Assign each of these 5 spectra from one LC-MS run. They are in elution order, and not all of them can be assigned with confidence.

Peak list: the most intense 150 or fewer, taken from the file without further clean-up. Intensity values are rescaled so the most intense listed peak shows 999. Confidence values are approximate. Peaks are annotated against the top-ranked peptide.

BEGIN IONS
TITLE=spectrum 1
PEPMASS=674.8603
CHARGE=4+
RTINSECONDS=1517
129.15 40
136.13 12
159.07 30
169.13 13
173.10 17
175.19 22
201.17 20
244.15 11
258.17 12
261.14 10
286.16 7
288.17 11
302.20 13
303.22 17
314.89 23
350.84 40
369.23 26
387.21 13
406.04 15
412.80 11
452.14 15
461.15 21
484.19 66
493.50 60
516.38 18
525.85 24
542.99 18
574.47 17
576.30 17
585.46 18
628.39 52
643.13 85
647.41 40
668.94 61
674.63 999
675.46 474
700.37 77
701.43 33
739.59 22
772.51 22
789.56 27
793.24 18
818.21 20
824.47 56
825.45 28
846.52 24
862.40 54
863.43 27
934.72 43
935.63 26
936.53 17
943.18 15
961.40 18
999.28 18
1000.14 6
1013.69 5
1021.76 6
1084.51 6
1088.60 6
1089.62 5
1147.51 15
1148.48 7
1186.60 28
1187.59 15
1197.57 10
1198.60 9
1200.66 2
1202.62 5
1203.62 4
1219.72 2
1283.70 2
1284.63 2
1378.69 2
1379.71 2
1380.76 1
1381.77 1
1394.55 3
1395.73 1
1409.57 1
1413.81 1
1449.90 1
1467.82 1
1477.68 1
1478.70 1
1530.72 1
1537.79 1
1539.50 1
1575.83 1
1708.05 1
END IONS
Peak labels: 700.37 y6, 493.50 b14³⁺, 934.72 b18²⁺, 350.84 y6²⁺, 701.43 y6 iso1, 1186.60 b11, 789.56 y22³⁺, 739.59 b14²⁺, 175.19 y1, 461.15 b13³⁺, 201.17 b2, 173.10 a2, 1187.59 b11 iso1, 258.17 b5²⁺, 1283.70 b12, 1284.63 b12 iso1, 1477.68 b14, 1478.70 b14 iso1
Proposed peptide: AEEQGAPRPLHPPPPPPVQPPPHPR via the M+1 peak
ID confidence: 40%
Not ruled out: AEEQGAPRPLHPPPPPPVQ[+0.9840]PPPHPR (confidence 40%); AEEQ[+0.9840]GAPRPLHPPPPPPVQPPPHPR (confidence 10%)

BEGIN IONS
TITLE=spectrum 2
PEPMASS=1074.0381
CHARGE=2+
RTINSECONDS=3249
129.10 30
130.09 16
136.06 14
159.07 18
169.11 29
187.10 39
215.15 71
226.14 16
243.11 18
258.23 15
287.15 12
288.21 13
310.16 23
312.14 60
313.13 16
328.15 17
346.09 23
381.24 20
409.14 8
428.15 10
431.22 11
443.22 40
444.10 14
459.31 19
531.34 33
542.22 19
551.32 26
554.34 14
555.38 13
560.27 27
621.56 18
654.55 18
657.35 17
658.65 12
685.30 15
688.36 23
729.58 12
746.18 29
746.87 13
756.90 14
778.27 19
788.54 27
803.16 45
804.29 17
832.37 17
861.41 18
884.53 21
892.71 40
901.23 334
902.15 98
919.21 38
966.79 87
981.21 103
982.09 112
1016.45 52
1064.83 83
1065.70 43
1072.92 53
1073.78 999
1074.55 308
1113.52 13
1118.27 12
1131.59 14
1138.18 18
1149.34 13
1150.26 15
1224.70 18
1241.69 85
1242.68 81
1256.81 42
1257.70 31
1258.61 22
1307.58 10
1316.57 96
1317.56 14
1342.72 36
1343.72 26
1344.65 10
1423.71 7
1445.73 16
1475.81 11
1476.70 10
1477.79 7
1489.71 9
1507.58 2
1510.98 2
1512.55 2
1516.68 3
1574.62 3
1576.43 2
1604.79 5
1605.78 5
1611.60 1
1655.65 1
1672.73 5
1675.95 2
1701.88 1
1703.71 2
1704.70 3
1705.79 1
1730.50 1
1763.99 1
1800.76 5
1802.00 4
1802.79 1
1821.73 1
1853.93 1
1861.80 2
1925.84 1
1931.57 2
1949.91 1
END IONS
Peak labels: 901.23 y16²⁺, 966.79 y17²⁺, 1241.69 y11, 1064.83 precursor-H2O²⁺, 1242.68 y11 iso1, 215.15 b2, 1016.45 y9, 803.16 y14²⁺, 443.22 b4, 187.10 a2, 919.21 b17²⁺, 1342.72 y12, 129.10 y1-H2O, 551.32 y5, 1343.72 y12 iso1, 310.16 y2, 346.09 b3, 688.36 y6, 884.53 y8-NH3, 381.24 y3, 542.22 b5, 1224.70 y11-NH3, 621.56 y11²⁺, 657.35 b6, 328.15 b3-H2O, 444.10 b4 iso1, 136.06 imm. Y, 1113.52 b10-NH3, 1489.71 y13
Proposed peptide: DVMPVDFTPKDNVHGLAYK via the M+1 peak
ID confidence: 95%

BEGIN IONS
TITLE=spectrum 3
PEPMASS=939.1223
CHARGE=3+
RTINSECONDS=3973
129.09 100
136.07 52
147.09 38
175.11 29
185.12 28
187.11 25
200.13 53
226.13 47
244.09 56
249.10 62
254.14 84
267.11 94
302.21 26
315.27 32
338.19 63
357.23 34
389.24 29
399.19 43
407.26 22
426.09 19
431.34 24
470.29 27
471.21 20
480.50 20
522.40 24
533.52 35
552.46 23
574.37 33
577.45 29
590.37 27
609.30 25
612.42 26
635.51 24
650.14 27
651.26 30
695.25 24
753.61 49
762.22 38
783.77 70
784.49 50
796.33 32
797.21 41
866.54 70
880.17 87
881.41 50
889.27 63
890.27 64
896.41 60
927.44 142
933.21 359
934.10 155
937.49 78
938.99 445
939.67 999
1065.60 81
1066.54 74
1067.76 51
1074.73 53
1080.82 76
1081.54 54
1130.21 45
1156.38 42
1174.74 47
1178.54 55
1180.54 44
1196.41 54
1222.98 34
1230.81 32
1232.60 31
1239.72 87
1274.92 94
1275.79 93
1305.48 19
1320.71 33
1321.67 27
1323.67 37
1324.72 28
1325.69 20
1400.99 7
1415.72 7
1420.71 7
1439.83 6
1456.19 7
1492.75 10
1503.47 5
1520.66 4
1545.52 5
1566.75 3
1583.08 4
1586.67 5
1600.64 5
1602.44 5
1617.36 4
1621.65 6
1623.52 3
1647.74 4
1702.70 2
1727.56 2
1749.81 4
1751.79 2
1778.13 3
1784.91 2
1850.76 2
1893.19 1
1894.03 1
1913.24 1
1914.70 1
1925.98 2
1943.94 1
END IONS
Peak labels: 933.21 precursor-H2O³⁺, 129.09 y1-H2O, 267.11 b2, 1239.72 y22²⁺, 1065.60 y9, 866.54 y7, 783.77 b14²⁺, 338.19 b3, 249.10 b2-H2O, 896.41 y24³⁺, 1178.54 y10, 1196.41 y21²⁺, 1074.73 y19²⁺, 136.07 imm. Y, 1130.21 y20-H2O²⁺, 399.19 b7²⁺, 797.21 b7, 147.09 y1, 1323.67 b12, 533.52 y9²⁺, 574.37 y5, 796.33 y14²⁺, 1230.81 y22-H2O²⁺, 1232.60 y11-NH3, 651.26 b6-NH3, 389.24 y3, 577.45 b10²⁺, 1324.72 b12 iso1, 407.26 b4-H2O, 1492.75 y13, 1566.75 b14
Proposed peptide: EHASNEQ[+0.9840]QLDAVNEAIKAYEGQIEK
ID confidence: 75%
Not ruled out: EHASN[+0.9840]EQQLDAVNEAIKAYEGQIEK (confidence 15%)
Same sequence; the site is what is uncertain.

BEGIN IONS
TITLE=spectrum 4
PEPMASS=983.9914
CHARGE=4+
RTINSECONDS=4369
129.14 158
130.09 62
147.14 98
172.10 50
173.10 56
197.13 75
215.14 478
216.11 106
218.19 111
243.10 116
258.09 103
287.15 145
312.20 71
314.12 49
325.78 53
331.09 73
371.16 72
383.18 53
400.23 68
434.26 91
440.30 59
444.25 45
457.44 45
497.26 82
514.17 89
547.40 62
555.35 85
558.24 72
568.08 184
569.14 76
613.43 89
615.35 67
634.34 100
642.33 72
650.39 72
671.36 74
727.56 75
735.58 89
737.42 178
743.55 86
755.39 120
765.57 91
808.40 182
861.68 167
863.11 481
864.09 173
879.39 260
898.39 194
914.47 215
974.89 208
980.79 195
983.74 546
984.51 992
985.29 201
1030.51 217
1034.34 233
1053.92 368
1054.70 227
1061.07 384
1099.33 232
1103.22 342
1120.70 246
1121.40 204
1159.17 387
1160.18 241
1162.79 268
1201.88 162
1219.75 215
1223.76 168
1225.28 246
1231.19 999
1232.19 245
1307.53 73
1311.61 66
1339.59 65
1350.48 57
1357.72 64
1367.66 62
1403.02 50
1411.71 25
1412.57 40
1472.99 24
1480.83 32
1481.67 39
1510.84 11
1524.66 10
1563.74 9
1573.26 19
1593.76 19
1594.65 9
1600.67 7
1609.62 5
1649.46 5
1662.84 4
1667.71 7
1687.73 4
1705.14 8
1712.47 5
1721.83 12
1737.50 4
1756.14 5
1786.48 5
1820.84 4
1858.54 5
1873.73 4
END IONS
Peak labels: 1231.19 y35³⁺, 215.14 a2, 1159.17 y22-H2O²⁺ or y33³⁺, 1103.22 y21²⁺, 879.39 y8, 898.39 b9-NH3, 129.14 y1-H2O, 287.15 b5²⁺, 755.39 b7-H2O, 243.10 b2, 218.19 y2, 634.34 y6, 147.14 y1, 765.57 y7, 434.26 y4, 555.35 y10²⁺ or b5-H2O, 642.33 b6-H2O, 312.20 b3-H2O, 1339.59 b13-H2O, 1357.72 b13, 547.40 y5, 383.18 y7²⁺, 1481.67 y14
Proposed peptide: EISQDSLAARDGNIQEGDVVLKIN[+0.9840]GTVTENMSLTDAK
ID confidence: 50%
Not ruled out: EISQDSLAARDGNIQ[+0.9840]EGDVVLKINGTVTENMSLTDAK (confidence 35%); EISQDSLAARDGNIQEGDVVLKINGTVTENMSLTDAK via the M+1 peak (confidence 5%)

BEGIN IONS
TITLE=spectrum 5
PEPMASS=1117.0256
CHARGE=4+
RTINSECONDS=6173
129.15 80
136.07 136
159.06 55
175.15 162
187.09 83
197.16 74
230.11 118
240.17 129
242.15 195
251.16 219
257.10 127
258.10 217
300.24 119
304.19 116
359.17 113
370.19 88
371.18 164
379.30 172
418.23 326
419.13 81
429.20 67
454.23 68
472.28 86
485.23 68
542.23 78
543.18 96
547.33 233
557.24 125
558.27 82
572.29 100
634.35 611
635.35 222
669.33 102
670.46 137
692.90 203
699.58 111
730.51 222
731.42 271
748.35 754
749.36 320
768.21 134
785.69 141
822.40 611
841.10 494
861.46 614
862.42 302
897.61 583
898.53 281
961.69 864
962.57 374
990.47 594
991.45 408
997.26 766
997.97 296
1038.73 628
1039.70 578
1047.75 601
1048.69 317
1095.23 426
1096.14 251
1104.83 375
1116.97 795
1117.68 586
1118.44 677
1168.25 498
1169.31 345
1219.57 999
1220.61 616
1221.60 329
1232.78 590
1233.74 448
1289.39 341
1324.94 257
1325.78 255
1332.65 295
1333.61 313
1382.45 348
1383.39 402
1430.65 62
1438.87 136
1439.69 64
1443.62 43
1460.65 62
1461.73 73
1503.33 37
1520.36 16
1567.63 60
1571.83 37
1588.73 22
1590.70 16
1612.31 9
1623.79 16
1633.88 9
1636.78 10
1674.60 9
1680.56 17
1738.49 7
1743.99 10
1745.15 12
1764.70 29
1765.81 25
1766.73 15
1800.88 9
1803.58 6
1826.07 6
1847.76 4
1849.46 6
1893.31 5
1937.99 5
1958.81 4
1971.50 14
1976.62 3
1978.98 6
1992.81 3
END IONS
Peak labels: 1219.57 y10, 748.35 y6, 1220.61 y10 iso1, 861.46 y7, 634.35 y5, 822.40 b21³⁺, 990.47 y8, 897.61 b15²⁺, 841.10 b14²⁺, 991.45 y8 iso1, 1104.83 b19²⁺, 1382.45 b24²⁺, 1289.39 b22²⁺, 418.23 y3, 749.36 y6 iso1, 862.42 y7 iso1, 1332.65 y11, 1324.94 b23²⁺, 547.33 y4, 635.35 y5 iso1, 251.16 b2, 379.30 b3, 175.15 y1, 768.21 b6, 304.19 y2, 419.13 y3 iso1, 1460.65 y12, 1567.63 b27²⁺, 1443.62 y12-NH3, 1503.33 b26²⁺, 1571.83 y13-NH3, 1588.73 y13
Proposed peptide: IHQMEENQHSTSEELQ[+0.9840]ATLQELADLQQITQELNSENER
ID confidence: 25%
Not ruled out: IHQMEEN[+0.9840]QHSTSEELQATLQELADLQQITQELNSENER (confidence 20%); IHQMEENQ[+0.9840]HSTSEELQATLQELADLQQITQELNSENER (confidence 20%); IHQMEENQHSTSEELQATLQELADLQQITQELNSENER via the M+1 peak (confidence 15%)

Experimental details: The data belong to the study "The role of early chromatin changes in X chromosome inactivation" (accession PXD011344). Source species: Mus musculus. Sample conditions: strain: TX1072 female embryonic stem cell line or derived clone; material: embryonic stem cell nuclear extract; extract: anti-FLAG immunoprecipitation, on-bead digest. The digest was prepared with trypsin. How were the spectra acquired? On Orbitrap Fusion, using HCD. Low-resolution MS/MS; allow 0.5 m/z on fragment masses.